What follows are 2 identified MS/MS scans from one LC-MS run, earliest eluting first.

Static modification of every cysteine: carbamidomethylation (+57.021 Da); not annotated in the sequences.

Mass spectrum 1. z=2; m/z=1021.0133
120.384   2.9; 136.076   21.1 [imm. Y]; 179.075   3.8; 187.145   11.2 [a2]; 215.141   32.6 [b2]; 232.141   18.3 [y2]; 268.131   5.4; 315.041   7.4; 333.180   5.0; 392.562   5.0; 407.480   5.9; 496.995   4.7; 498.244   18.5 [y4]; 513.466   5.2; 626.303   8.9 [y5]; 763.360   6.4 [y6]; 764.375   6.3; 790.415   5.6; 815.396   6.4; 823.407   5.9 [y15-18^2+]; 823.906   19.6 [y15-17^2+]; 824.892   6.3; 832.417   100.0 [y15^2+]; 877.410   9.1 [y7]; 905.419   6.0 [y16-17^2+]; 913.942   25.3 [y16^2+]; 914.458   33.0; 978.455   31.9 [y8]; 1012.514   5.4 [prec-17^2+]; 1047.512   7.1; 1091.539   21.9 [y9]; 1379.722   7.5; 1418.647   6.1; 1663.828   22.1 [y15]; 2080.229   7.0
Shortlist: {"TLYPSTSSLLTNHQHEGR": 0.99}
Error: +4.7 ppm
Backbone bonds with an ion: 9 of 17

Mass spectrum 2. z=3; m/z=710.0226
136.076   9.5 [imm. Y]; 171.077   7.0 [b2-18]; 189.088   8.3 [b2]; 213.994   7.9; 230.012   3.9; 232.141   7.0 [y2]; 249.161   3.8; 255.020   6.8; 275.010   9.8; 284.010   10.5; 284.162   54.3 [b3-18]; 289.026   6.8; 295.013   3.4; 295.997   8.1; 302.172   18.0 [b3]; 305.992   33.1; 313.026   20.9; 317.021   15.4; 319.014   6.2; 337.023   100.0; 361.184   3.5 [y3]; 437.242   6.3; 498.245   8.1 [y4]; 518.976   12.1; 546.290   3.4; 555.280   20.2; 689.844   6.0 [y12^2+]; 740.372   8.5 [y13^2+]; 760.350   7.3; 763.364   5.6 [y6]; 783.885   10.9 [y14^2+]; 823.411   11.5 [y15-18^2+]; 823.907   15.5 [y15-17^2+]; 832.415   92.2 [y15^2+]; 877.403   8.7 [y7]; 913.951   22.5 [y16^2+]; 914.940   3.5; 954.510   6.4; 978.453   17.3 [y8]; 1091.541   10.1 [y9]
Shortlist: {"STLYPSTSSLLTNHQHEGR": 0.99}
Error: +5.4 ppm
Backbone bonds with an ion: 13 of 18

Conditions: The sample was prepared from Homo sapiens. The fragments were produced by HCD.